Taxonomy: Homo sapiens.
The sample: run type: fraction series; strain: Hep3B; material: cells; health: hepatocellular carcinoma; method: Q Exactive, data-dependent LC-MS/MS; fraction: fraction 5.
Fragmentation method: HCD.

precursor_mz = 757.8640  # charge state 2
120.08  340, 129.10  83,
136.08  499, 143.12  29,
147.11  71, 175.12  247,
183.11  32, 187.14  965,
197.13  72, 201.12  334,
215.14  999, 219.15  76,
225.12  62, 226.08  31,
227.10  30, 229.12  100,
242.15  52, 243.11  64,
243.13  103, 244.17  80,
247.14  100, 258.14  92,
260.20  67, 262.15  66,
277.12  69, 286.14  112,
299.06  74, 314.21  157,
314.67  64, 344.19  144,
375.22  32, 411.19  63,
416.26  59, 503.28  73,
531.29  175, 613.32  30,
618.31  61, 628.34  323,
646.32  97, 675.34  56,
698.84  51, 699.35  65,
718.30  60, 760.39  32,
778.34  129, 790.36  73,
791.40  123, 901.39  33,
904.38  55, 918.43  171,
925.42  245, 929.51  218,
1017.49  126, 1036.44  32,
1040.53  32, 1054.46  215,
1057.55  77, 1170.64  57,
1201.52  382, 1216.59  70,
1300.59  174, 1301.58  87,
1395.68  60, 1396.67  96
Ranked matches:
1) TLVFEFC(+57.02)DQDLK (near certain)
Modified residues: carbamidomethylation on C7
Chemical formula: C68H103N15O22S
Calculated mass: 1513.7123 Da
Error: +0.8 ppm
Species: Homo sapiens
Observed mass: 1513.713 Da
Stretches of unproven order: T1-L2
Fragment assignments: 120.08 [Imm-F]; 129.10 [y1-H2O]; 147.11 [y1]; 187.14 [a2]; 197.13 [b2-H2O]; 201.12 [internal DL-CO]; 215.14 [b2]; 219.15 [internal VF-CO]; 229.12 [internal DL]; 247.14 [internal VF]; 260.20 [y2]; 277.12 [internal FE]; 314.21 [b3]; 375.22 [y3]; 503.28 [y4]; 618.31 [y5]; 778.34 [y6]; 925.42 [y7]; 1036.44 [y8-H2O]; 1054.46 [y8]; 1201.52 [y9]; 1300.59 [y10]; 1395.68 [y11-H2O]; 1396.67 [y11-H2O isotope]